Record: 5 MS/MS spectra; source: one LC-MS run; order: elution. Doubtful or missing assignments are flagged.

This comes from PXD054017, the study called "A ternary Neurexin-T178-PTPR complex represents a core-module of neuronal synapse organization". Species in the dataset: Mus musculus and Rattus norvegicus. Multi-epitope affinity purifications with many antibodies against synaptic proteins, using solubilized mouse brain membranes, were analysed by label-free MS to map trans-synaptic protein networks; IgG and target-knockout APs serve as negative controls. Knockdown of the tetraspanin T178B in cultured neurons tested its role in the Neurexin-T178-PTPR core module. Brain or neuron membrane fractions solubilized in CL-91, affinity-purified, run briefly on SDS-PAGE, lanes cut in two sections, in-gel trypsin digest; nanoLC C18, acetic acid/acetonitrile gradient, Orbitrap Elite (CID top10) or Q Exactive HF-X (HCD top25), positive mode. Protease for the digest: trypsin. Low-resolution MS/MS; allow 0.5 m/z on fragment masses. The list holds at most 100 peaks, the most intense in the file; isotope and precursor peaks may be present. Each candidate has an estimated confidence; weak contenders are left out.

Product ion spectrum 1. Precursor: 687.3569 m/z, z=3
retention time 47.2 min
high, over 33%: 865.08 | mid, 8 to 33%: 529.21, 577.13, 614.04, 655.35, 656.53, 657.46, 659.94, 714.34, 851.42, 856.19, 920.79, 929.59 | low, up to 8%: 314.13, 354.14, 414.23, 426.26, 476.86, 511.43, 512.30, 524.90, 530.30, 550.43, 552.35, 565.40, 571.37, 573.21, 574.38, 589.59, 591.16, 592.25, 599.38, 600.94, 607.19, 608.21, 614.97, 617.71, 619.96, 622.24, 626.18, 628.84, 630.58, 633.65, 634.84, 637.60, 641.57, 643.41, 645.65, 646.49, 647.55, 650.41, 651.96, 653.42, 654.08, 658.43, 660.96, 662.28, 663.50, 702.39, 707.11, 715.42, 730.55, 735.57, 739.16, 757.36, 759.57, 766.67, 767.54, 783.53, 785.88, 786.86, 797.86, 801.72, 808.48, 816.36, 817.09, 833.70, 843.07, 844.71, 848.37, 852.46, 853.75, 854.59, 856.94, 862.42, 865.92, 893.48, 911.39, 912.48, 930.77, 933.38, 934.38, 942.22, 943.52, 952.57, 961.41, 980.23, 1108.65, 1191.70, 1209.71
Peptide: TTEPNGLILFTHGKPQER with a sodium ion in place of a proton (+21.982 Da) (unlocalised) (confidence 0.90)
Fragment annotation:
ion	m/z
b(3)	354.14
y(4)	529.21
y(4) iso1	530.30
y(16)-H2O 3+	614.04
b(6)	622.24
y(5)	657.46
y(5) iso1	658.43
y(6)	714.34
y(6) iso1	715.42
b(8)	848.37
y(7)	851.42
y(7) iso1	852.46
y(16)-H2O 2+ or y(16)-NH3 2+	920.79
y(16) 2+	929.59
y(8)	952.57
b(9)	961.41

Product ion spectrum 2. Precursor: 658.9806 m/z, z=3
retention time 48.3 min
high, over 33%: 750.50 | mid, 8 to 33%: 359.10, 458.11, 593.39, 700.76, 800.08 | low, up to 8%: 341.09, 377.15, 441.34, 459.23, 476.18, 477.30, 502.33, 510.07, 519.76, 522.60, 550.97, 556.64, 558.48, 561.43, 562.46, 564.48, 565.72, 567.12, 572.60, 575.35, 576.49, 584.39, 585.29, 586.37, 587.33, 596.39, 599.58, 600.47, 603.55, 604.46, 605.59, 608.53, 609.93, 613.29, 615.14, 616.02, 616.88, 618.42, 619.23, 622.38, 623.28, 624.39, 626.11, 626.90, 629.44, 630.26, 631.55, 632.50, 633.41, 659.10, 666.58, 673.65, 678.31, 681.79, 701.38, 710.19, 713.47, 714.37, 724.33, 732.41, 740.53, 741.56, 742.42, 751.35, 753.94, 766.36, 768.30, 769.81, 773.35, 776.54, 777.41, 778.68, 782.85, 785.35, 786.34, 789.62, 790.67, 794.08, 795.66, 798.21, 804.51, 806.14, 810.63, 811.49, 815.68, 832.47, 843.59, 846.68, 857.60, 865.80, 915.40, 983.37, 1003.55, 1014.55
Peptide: FNS(+27.99)VVTNPQGHYNPSTGK (confidence 0.25) / (+27.99)-FNSVVTNPQGHYNPSTGK (confidence 0.15) / anything else (confidence 0.60)
Fragment annotation for the first candidate:
ion	m/z
b(3)-H2O	359.10
b(4)-H2O	458.11
b(4)	476.18
b(5)	575.35
y(11) 2+	593.39
y(13) 2+	700.76
y(14) 2+	750.50
y(7)	766.36
y(15) 2+	800.08

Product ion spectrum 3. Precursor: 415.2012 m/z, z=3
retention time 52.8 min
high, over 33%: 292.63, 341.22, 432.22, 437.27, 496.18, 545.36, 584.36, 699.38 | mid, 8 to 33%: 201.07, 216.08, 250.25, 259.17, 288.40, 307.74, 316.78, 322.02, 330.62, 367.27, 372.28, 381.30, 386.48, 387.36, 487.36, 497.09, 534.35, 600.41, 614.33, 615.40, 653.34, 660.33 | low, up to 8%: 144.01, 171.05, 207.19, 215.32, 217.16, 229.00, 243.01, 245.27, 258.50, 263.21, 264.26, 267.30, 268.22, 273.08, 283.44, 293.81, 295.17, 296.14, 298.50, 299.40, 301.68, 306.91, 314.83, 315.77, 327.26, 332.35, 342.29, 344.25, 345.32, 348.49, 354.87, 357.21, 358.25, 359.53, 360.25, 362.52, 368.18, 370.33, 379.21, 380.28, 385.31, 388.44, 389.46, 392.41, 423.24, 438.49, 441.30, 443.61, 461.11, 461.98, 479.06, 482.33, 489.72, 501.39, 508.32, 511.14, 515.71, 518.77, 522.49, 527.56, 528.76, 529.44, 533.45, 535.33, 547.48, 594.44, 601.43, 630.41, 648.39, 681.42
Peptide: RMGSIS(+27.99)FDFR (confidence 0.90)
Fragment annotation:
ion	m/z
y(4) 2+	292.63
b(6) 2+	330.62
b(4)	432.22
y(3)	437.27
b(5)	545.36
y(4)	584.36
b(6)	660.33
y(5)	699.38

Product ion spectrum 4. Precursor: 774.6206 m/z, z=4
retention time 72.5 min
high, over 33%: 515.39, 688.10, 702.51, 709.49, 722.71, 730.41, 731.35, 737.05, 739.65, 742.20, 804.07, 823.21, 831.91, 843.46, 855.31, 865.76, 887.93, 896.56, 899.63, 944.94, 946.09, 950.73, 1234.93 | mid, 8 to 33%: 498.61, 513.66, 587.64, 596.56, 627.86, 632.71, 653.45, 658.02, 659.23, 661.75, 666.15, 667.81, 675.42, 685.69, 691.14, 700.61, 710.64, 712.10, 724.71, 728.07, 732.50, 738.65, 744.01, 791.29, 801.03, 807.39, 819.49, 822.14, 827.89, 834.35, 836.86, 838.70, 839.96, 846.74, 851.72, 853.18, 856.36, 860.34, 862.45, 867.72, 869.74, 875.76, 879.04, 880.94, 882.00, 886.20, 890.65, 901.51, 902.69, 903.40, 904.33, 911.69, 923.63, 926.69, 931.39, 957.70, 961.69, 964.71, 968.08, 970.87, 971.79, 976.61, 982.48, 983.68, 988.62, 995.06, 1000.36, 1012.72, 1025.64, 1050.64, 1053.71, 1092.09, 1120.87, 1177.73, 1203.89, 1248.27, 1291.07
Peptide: RT(+27.99)PFTASGESEILDLEGDMYLGGLPENR (confidence 0.10) / RTPFT(+27.99)ASGESEILDLEGDMYLGGLPENR (confidence 0.10) / (+27.99)-RTPFTASGESEILDLEGDMYLGGLPENR (confidence 0.05) / RTPFTAS(+27.99)GESEILDLEGDMYLGGLPENR (confidence 0.05) / anything else (confidence 0.70)
Fragment annotation for the first candidate:
ion	m/z
y(4)	515.39
b(6)	702.51
b(13) 2+	709.49
y(7)	742.20
b(15) 2+	823.21
y(15) 2+	839.96
y(8)	855.31
y(8) iso1	856.36
b(16) 2+	887.93
y(16) 2+	896.56
b(20) 2+	1120.87
b(21) 2+	1177.73
b(23) 2+	1234.93
b(24) 2+	1291.07

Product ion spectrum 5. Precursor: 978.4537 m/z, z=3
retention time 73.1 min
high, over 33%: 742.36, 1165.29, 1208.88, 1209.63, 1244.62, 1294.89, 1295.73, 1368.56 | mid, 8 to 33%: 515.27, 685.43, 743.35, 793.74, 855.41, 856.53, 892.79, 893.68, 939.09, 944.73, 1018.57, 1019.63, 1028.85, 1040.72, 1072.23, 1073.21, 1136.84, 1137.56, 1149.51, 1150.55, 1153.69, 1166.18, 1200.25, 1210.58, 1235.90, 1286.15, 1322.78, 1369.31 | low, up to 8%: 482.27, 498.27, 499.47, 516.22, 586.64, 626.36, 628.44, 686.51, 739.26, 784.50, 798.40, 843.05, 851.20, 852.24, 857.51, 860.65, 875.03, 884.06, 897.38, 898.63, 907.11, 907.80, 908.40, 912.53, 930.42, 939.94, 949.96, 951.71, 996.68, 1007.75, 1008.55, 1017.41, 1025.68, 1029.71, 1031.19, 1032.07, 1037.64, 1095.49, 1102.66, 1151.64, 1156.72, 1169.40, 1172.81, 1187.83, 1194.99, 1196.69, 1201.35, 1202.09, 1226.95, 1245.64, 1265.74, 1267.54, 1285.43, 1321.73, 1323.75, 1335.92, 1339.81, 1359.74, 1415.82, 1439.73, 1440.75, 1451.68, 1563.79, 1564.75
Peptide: unknown